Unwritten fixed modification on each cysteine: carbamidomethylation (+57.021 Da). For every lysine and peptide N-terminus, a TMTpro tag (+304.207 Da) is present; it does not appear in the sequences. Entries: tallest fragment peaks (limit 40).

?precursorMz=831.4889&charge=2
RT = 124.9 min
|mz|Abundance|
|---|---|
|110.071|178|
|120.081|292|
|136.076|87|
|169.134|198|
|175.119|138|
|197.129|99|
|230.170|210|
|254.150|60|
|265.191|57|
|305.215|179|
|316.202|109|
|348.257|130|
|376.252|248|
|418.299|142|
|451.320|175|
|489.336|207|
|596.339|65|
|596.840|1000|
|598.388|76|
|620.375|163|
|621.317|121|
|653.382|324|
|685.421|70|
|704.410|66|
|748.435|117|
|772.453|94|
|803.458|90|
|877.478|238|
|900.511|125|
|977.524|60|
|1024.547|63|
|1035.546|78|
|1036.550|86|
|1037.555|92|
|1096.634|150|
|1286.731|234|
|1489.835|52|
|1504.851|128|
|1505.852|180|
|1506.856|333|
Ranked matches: {"APLVCLPVFVSR": "90%"}
Elemental formula: C71[13C]7H129N17[15N]2O18S | Precursor error: -1.6 ppm | Intensity explained: 21% | Cleavages seen: 4 of 11 | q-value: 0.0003 | Protein: Ester hydrolase C11orf54 (C11orf54, Q9H0W9)
Ions assigned: imm(F) 120.081, y1 175.119, whole tag 305.215, a1 348.257, b1 376.252, y6 704.410, y8 977.524, y11 1286.731

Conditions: The sample under study is from Homo sapiens. Proteins were proteolysed with trypsin. The mass spectrometer used was Orbitrap Exploris 480, with HCD as the fragmentation method.